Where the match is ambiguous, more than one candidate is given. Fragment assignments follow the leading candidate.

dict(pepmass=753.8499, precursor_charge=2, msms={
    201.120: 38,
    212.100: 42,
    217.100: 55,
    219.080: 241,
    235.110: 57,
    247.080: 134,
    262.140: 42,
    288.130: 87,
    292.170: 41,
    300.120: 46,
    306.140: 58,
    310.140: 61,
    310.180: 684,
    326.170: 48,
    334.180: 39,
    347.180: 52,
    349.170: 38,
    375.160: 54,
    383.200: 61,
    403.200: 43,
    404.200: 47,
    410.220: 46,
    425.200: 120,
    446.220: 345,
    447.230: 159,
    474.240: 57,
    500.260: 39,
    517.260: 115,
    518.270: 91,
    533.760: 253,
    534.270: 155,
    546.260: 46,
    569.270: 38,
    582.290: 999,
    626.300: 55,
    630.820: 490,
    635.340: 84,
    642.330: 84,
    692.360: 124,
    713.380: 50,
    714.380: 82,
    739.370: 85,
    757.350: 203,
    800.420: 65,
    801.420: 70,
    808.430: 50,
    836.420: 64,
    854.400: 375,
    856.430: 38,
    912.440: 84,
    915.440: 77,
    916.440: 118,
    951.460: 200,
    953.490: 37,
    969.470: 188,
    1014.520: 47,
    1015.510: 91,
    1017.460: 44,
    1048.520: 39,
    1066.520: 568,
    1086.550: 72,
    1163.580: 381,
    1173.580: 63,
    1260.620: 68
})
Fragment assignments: 310.180 -> y2 | 425.200 -> y3 | 635.340 -> y5 | 692.360 -> y6 | 912.440 -> y8 | 969.470 -> y9 | 1066.520 -> y10 | 533.760 -> y10++ | 1163.580 -> y11 | 582.290 -> y11++ | 1260.620 -> y12 | 630.820 -> y12++ | 951.460 -> y9-H2O | 1048.520 -> y10-H2O | 219.080 -> a2 | 326.170 -> internal PID | 569.270 -> internal PPPGGY
Best hit: DMPPPGGYGPIDYK
Posterior probability: 0.99
Close rivals: -
Modifications: none; Elemental formula: C69H99N15O21S; Precursor error: -0.5 ppm; Backbone bonds with an ion: 9 of 13

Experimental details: Species: Rattus norvegicus. The proteins were cleaved with trypsin. Mass spectrometer used: Q Exactive HF-X.